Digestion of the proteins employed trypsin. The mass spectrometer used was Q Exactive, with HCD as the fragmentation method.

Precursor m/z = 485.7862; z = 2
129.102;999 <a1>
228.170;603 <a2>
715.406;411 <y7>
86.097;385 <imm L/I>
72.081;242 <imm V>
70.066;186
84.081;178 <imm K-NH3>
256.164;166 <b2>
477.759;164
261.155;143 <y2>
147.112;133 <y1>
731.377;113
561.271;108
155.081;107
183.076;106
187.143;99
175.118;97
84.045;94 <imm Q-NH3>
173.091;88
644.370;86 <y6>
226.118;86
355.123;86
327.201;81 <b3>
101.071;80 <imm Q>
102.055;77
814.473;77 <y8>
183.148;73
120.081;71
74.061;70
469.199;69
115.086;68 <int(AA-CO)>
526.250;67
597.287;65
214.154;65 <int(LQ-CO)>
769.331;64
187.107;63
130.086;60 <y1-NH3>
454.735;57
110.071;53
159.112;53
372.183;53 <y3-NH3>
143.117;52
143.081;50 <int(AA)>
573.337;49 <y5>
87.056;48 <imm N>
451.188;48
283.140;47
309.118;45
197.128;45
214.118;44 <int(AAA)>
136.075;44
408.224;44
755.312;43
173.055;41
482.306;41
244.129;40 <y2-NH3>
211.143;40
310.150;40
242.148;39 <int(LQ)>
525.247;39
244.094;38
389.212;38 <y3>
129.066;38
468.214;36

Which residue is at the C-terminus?
Residue: lysine (K).

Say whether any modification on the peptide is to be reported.
Yes, modified as follows: carbamidomethylation on the N-terminus.

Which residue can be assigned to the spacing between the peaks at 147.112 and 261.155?
A residue mass of 114.043, that of asparagine (N), matches the observed gap of 114.043.

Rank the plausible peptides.
[+57.0215]-VVAAALQNK
Confidence: probable, 85%

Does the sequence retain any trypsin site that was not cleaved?
Zero.

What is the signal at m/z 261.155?
Peak at m/z 261.155, assigned y2: the last 2 residues (NK), charge 1+.